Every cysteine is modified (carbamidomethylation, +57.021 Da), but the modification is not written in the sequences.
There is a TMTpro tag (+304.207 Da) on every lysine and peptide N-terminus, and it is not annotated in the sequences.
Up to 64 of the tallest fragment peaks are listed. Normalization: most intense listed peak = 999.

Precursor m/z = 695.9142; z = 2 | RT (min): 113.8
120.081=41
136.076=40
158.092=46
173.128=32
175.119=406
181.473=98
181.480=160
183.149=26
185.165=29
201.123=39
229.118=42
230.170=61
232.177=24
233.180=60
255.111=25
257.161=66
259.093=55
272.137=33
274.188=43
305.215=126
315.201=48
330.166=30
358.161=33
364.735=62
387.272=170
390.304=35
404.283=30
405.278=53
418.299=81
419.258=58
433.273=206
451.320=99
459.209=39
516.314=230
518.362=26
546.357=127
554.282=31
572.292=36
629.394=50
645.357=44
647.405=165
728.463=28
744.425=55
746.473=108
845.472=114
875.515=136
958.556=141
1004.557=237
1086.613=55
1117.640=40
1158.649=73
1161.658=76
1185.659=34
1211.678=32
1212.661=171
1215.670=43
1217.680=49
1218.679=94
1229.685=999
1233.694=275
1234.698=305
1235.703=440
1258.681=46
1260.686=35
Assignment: QITVEELVR
Estimated confidence: confident, 99%
Chemical formula: C55[13C]7H108N14[15N]2O19 | Monoisotopic mass: 1389.8152 Da | Precursor mass error: -1.0 ppm | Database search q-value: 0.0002 | Protein: Plectin (Plec, Q9QXS1) | Residues: 4035-4043 | Species: Mus musculus | Observed mass: 1389.814 Da | Residues the ladder does not order: none
Interpreted peaks: 158.092 is y1-NH3, 175.119 is y1, 257.161 is y2-NH3, 274.188 is y2, 305.215 is cleaved tag, 330.166 is internal TVE, 358.161 is internal VEE, 387.272 is y3, 405.278 is a1, 433.273 is b1, 459.209 is internal TVEE, 516.314 is y4, 518.362 is a2, 546.357 is b2, 629.394 is b3-H2O, 645.357 is y5, 647.405 is b3, 728.463 is b4-H2O, 744.425 is y6, 746.473 is b4, 845.472 is y7, 875.515 is b5, 958.556 is y8, 1004.557 is b6, 1117.640 is b7

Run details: Species in the dataset: Homo sapiens and Mus musculus. Recorded for this sample: run type: fraction series; material: hippocampus; tmt channels: wild type and Crbn knockout mice (4 each); fraction: 4. enzyme=trypsin. Instrument: Orbitrap Eclipse (fragmentation by HCD).